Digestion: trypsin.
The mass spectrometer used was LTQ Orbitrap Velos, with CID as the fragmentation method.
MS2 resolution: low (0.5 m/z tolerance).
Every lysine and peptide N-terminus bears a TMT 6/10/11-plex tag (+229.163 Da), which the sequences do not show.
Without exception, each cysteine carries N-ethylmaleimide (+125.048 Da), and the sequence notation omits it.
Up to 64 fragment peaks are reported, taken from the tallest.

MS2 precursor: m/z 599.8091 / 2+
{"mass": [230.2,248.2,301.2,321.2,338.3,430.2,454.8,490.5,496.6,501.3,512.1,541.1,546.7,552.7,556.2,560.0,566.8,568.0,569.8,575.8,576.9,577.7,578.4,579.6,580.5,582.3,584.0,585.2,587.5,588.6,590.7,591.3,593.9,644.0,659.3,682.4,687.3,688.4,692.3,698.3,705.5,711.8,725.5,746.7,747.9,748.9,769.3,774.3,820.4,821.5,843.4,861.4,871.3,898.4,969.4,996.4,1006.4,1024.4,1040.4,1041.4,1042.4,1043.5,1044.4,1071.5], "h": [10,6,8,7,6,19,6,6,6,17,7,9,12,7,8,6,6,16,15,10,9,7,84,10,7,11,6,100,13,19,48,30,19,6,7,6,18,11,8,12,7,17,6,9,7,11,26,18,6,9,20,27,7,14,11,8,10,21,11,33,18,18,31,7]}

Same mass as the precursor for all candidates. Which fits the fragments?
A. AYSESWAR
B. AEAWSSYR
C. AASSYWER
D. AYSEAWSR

Answer: B

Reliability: very strong
Labelled peaks:
| m/z | ion |
|---|---|
| 301.2 | b1 |
| 321.2 | y2-17 |
| 338.3 | y2 |
| 430.2 | b2 |
| 501.3 | b3 |
| 512.1 | y4 |
| 590.7 | precursor-18^2+ |
| 659.3 | a4 |
| 687.3 | b4 |
| 688.4 | b4 M+1 |
| 698.3 | y5 |
| 769.3 | y6 |
| 774.3 | b5 |
| 843.4 | b6-18 |
| 861.4 | b6 |
| 898.4 | y7 |
| 996.4 | a7 |
| 1006.4 | b7-18 |
| 1024.4 | b7 |